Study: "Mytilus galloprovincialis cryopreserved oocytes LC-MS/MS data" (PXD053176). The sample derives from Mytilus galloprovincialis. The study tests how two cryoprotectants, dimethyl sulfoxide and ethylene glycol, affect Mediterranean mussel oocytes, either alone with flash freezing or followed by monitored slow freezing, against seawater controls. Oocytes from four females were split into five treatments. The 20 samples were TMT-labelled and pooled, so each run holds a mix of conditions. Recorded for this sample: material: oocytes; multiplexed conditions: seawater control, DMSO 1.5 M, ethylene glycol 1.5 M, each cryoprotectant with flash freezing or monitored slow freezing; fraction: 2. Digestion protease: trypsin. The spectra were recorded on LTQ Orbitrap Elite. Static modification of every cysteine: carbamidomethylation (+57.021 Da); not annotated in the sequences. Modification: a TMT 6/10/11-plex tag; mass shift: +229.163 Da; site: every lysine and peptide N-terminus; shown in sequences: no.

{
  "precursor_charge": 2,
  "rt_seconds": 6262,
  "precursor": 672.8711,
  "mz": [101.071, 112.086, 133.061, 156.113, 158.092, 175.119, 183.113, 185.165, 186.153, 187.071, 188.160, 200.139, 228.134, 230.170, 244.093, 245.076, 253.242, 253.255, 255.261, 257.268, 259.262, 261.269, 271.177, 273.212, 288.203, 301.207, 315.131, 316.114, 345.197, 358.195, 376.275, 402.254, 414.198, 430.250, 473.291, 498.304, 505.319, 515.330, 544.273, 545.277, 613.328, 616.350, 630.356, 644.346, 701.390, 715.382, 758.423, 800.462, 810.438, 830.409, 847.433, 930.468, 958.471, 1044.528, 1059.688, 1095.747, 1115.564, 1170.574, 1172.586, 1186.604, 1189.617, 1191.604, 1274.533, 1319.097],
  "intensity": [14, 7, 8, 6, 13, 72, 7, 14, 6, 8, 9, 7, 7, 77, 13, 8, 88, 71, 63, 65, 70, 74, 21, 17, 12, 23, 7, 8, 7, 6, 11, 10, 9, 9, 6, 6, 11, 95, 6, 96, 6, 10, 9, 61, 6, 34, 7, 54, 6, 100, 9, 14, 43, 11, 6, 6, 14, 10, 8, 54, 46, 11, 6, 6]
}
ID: AEDVADQVLR - 99%
Modifications: only the fixed ones | Molecular formula: C54[13C]4H98N15[15N]O20 | Precursor error: +2.1 ppm | Bonds covered: 9 of 9 | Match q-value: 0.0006 | Species: Mytilus galloprovincialis | Residues whose order the peaks leave open: none
Annotated peaks: 101.07 = Q immonium, 112.09 = R-NH3 immonium, 158.09 = y1-NH3, 175.12 = y1, 187.07 = int AD, 200.14 = int QV-CO, 228.13 = int QV, 230.17 = intact tag, 244.09 = int DQ, 245.08 = int ED, 271.18 = y2-NH3, 273.21 = a1, 288.20 = y2, 301.21 = b1, 315.13 = int ADQ, 402.25 = a2, 414.20 = int VADQ, 430.25 = b2, 498.30 = y4-NH3, 515.33 = y4, 545.28 = b3, 613.33 = y5-NH3, 616.35 = a4, 630.36 = y5, 644.35 = b4, 701.39 = y6, 715.38 = b5, 800.46 = y7, 830.41 = b6, 930.47 = a7, 958.47 = b7, 1044.53 = y9